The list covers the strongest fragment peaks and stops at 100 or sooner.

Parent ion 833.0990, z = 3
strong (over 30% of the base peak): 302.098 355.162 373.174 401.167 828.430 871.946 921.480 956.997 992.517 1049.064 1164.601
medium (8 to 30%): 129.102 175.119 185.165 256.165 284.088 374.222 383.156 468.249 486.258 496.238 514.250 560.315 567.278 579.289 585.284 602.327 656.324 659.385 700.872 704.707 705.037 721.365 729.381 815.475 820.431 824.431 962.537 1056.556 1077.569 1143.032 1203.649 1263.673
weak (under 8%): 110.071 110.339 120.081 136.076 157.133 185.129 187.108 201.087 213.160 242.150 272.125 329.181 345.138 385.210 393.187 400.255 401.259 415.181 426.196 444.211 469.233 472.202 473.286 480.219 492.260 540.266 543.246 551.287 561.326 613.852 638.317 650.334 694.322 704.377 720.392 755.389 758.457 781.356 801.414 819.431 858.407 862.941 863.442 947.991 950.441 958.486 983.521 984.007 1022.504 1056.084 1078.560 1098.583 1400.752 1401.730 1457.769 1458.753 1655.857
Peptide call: EGDVIAAVSPTGHVSDFGVVSVAQR, 99%
PTMs: none | Molecular formula: C108H173N31O37 | Calculated mass: 2496.2609 Da | Mass error: +5.7 ppm | Explained intensity: 74% | Bonds covered: 19 of 24 | Protein match: PDZ/DHR/GLGF domain protein (Amuc_0175, B2ULX5) | Position in protein: 141-165 | Taxon: Akkermansia muciniphila | Order taken from the database: E1-D3, P10-T11, V22-Q24
Peak assignments: 175.119 (y1 +R), 473.286 (y4 +VAQ), 560.315 (y5 +S), 659.385 (y6 +V), 758.457 (y7 +V), 815.475 (y8 +G), 962.537 (y9 +F), 1077.569 (y10 +D), 1164.601 (y11 +S), 1263.673 (y12 +V), 700.872 (y13^2 +H), 1457.769 (y14 +G), 729.381 (y14^2), 1655.857 (y16 +PT), 828.430 (y16^2), 871.946 (y17^2 +S), 921.480 (y18^2 +V), 956.997 (y19^2 +A), 992.517 (y20^2 +A), 1049.064 (y21^2 +I), 1098.583 (y22^2 +V), 302.098 (b3 +EGD), 401.167 (b4 +V), 514.250 (b5 +I), 585.284 (b6 +A), 656.324 (b7 +A), 755.389 (b8 +V), 819.431 (y16-H2O^2), 862.941 (y17-H2O^2), 863.442 (y17-NH3^2), 947.991 (y19-H2O^2), 983.521 (y20-H2O^2), 984.007 (y20-NH3^2), 284.088 (b3-H2O), 383.156 (b4-H2O), 496.238 (b5-H2O), 567.278 (b6-H2O), 638.317 (b7-H2O), 1022.504 (b11-H2O), 373.174 (a4), 486.258 (a5), 157.133 (internal IA-CO), 185.129 (internal IA), 185.165 (internal VI-CO), 187.108 (internal VS), 213.160 (internal VI), 242.150 (internal AAV), 256.165 (internal IAA), 272.125 (internal GDV), 329.181 (internal AAVS), 385.210 (internal GDVI), 393.187 (internal PTGH), 492.260 (internal PTGHV), 579.289 (internal PTGHVS), 110.071 (immonium H), 120.081 (immonium F)

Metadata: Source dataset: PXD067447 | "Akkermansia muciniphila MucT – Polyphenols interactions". The sample was obtained from Akkermansia muciniphila ATCC BAA-835. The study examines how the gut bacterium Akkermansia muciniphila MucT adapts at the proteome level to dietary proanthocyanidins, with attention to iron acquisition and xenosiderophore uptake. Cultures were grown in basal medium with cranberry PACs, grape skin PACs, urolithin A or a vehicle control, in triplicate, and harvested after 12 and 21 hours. Sample details: strain: MucT (ATCC BAA-835); material: cells; medium: basal medium; treatment: vehicle control; time: 12 h. The proteins had been digested by trypsin. Instrument: Orbitrap Exploris 480; fragmentation: HCD.